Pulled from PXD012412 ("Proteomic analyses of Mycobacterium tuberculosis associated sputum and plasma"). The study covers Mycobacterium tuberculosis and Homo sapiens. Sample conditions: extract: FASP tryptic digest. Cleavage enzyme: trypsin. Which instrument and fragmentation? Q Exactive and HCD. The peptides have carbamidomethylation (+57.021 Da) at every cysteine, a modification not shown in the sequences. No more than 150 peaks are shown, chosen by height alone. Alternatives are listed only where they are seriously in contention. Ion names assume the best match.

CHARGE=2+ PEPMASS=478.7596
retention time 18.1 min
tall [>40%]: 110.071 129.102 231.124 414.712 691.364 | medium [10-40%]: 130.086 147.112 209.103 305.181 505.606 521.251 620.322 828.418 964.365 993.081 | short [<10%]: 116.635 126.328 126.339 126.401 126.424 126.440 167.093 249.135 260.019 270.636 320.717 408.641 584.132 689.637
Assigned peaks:
- y1+ +K, 147.112
- y3+ +GT, 305.181
- y5+ +SE, 521.251
- y6+ +V, 620.322
- y7+ +A, 691.364
- y8+ +H, 828.418
- y8++, 414.712
- y1-H2O+, 129.102
- y1-NH3+, 130.086
- y4-NH3++, 209.103
- b2-NH3+, 249.135
- Imm-H, 110.071
Best candidate: KHAVSEGTK (confidence 0.99)
Formula: C40H69N13O14
Theoretical neutral mass: 955.5087 Da
Precursor error: -4.2 ppm
Share of listed intensity explained: 70%
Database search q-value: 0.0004
Measured neutral mass: 955.505 Da
Order not shown by the fragments: S5-E6, G7-T8